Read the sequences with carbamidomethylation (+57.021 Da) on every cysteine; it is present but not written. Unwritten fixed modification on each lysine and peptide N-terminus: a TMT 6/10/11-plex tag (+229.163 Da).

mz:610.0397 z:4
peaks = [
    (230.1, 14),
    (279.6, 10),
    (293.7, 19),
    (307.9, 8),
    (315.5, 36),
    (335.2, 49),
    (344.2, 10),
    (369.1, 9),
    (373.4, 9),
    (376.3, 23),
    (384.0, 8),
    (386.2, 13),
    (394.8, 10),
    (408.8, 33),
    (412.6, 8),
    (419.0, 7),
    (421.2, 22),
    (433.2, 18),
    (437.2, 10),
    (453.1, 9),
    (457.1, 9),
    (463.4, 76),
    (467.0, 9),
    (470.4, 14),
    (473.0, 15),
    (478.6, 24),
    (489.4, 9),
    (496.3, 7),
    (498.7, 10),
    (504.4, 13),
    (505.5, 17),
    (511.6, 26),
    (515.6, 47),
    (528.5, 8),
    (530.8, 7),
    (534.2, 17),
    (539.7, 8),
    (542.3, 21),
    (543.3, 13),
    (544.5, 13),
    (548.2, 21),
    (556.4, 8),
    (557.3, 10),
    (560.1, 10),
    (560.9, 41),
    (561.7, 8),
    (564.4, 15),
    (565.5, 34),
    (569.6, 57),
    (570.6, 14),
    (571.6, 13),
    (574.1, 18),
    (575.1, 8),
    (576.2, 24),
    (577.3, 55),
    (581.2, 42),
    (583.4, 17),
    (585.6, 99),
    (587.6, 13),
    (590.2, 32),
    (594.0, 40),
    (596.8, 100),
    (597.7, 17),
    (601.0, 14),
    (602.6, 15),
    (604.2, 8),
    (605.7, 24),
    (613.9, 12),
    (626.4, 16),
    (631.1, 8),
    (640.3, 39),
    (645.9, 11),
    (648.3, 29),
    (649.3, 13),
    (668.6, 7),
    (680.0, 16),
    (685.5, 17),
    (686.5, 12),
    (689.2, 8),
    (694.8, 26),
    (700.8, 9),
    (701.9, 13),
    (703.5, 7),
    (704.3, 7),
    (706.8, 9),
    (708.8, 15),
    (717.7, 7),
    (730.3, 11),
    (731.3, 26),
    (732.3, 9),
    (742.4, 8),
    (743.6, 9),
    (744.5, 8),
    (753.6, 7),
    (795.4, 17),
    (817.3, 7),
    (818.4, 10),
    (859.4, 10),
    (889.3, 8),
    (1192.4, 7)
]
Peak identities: y1 +K (376.3) | y2 +S (463.4) | y3 +A (534.2) | y4 +N (648.3) | y5 +M[Oxidation] (795.4) | y7 2+ +HQ (530.8) | b1 +R (386.2) | b3 2+ +AE (293.7) | b9 2+ (645.9) | b10 2+ +S (689.2) | b4-H3PO4 2+ (335.2) | b5-H3PO4 2+ (408.8) | b6-H3PO4 2+ (437.2) | b8-H3PO4 2+ (539.7) | b9-H3PO4 2+ (596.8) | b10-H3PO4 2+ (640.3) | b11-H3PO4 2+ (708.8) | precursor-H3PO4 4+ (585.6) | precursor-H2O 4+ (605.7) | y4 iso1 (649.3)
Match: RAET[Phospho]FGGFDSHQM[Oxidation]NASK [0.95]
Organism: Homo sapiens
Measured neutral mass: 2436.130 Da

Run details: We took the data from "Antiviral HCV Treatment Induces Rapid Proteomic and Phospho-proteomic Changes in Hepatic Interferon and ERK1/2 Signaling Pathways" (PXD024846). Sample: Homo sapiens. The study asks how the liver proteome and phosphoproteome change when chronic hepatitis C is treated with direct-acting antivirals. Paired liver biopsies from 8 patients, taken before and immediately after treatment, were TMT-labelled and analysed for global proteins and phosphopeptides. Recorded for this sample: material: liver biopsy; clinical group: chronic hepatitis C virus infection; treatment: before and after direct-acting antiviral therapy mixed in TMT plex. Instrument used: Orbitrap Fusion. Fragment m/z values are accurate only to about 0.5.